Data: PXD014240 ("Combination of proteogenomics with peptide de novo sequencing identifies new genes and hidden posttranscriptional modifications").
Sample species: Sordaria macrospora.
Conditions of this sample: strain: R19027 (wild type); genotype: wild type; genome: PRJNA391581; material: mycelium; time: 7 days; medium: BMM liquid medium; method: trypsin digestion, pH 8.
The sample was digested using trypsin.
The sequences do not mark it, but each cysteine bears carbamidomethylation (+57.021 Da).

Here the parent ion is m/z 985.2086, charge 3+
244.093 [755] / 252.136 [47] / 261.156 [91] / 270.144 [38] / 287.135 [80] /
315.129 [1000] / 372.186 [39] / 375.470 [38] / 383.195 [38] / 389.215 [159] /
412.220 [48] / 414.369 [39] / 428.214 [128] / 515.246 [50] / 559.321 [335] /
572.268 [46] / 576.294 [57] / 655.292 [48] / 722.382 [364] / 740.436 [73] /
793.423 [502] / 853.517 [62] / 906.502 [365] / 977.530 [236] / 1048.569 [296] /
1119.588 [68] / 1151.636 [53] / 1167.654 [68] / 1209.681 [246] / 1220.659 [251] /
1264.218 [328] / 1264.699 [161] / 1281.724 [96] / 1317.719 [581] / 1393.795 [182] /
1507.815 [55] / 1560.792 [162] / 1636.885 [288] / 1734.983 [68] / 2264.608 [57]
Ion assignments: y2 +NK at 261.156 | y4 +GA at 389.215 | y6 +GL at 559.321 | y7 +Y at 722.382 | y8 +A at 793.423 | y9 +I at 906.502 | y10 +A at 977.530 | y11 +A at 1048.569 | y13 +TA at 1220.659 | y14 +P at 1317.719 | y16 +NE at 1560.792 | b3 +DAG at 244.093 | b4 +A at 315.129 | b5 +I at 428.214 | b6 +S at 515.246 | b7 +G at 572.268 | b12 at 1167.654 | b14 +II at 1393.795 | b16 +NE at 1636.885 | y4-NH3 at 372.186 | a4 at 287.135 | int(PTA-H2O) at 252.136 | int(PTA) at 270.144 | int(PTAAA) at 412.220
Proposed sequence: DAGAISGLNVLRIINEPTAAAIAYGLGANK, probability 99%
Mods: none | Molecular formula: C130H217N37O41 | Monoisotopic mass: 2952.6033 Da | Matched intensity: 80% | Protein: non-chaperonin molecular chaperone ATPase (SMACR_04972, A0A8S8ZGD3) | Location: 231-260 | Precursor neutral mass: 2952.604 Da | Order not shown by the fragments: D1-G3, L8-R12, N15-E16, T18-A19, G25-L26, G27-A28, N29-K30